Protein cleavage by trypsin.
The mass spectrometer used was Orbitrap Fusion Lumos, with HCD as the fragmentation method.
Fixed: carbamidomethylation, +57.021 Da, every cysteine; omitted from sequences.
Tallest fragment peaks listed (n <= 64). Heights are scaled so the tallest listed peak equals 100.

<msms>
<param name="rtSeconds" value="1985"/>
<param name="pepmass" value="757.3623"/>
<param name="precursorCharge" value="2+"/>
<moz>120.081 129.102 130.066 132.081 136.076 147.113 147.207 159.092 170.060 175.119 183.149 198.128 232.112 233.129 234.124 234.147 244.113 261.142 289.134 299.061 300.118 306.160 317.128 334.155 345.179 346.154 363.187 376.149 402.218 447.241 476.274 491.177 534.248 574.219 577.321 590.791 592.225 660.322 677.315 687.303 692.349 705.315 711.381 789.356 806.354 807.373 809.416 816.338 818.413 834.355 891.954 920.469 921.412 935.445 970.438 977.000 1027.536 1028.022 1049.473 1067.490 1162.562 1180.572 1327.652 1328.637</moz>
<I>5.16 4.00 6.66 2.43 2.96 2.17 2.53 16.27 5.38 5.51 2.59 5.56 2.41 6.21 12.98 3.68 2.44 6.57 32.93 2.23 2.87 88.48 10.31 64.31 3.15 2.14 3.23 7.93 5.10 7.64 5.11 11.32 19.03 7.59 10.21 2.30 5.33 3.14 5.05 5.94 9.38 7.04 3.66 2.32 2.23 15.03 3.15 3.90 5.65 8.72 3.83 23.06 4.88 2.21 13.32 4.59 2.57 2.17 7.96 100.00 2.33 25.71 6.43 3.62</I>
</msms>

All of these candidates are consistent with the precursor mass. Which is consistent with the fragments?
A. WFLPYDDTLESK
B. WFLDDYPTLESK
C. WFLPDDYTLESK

Final answer: A, WFLPYDDTLESK. For the b and y ions, the match counts are 15 for A, 12 for B and 13 for C.

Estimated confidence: 99%
Interpreted peaks:
m/z 147.11: y1
m/z 234.15: y2
m/z 363.19: y3
m/z 476.27: y4
m/z 577.32: y5
m/z 692.35: y6
m/z 807.37: y7
m/z 970.44: y8
m/z 1067.49: y9
m/z 534.25: y9(2+)
m/z 1180.57: y10
m/z 590.79: y10(2+)
m/z 1327.65: y11
m/z 334.16: b2
m/z 447.24: b3
m/z 129.10: y1-18
m/z 345.18: y3-18
m/z 789.36: y7-18
m/z 1049.47: y9-18
m/z 1162.56: y10-18
m/z 306.16: a2
m/z 376.15: internal-PYD
m/z 491.18: internal-PYDD
m/z 592.23: internal-PYDDT
m/z 120.08: immonium F
m/z 136.08: immonium Y
m/z 159.09: immonium W